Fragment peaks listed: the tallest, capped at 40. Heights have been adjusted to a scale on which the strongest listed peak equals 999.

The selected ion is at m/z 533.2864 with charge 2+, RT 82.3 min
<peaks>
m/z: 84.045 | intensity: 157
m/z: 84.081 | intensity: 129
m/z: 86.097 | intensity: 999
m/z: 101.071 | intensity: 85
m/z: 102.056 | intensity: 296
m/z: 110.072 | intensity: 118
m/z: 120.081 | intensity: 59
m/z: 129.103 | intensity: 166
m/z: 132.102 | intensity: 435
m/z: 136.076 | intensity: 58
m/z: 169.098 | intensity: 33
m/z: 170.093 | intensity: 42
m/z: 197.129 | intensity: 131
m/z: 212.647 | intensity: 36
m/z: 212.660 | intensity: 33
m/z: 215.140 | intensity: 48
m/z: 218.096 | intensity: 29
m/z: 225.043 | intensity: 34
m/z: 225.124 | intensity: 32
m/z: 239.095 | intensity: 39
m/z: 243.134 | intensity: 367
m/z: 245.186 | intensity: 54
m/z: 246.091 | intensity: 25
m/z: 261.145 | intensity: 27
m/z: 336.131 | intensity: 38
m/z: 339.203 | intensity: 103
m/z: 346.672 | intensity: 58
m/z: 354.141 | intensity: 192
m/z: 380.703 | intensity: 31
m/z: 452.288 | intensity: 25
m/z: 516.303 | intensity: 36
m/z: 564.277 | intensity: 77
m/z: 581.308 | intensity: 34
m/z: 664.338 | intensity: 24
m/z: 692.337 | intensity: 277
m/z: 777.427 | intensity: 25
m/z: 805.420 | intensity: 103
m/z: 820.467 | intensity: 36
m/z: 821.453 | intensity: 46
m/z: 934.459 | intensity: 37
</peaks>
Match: SEHPLQIEL (confidence 99%)
Molecular formula: C47H76N12O16; Calculated monoisotopic mass: 1064.5502 Da; Precursor mass error: +7.5 ppm; Intensity explained: 75%; Backbone bonds with an ion: 5 of 8; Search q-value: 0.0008; Order taken from the database: S1-H3, P4-L5
What each peak is:
mz,ion
132.102,y(1)
261.145,y(2)
354.141,b(3)
564.277,b(5)
692.337,b(6)
346.672,b(6)^2+
805.420,b(7)
934.459,b(8)
243.134,y(2)-H2O
336.131,b(3)-H2O
664.338,a(6)
777.427,a(7)
339.203,internal-PLQ
452.288,internal-PLQI
84.045,imm(E-H2O)
86.097,imm(L/I)
101.071,imm(Q)
102.056,imm(E)
110.072,imm(H)

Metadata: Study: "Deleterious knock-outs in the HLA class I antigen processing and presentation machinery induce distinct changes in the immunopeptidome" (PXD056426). Organism(s): Homo sapiens. The experiment did not involve protease digestion of the sample. Spectra were recorded on Q Exactive HF using HCD fragmentation.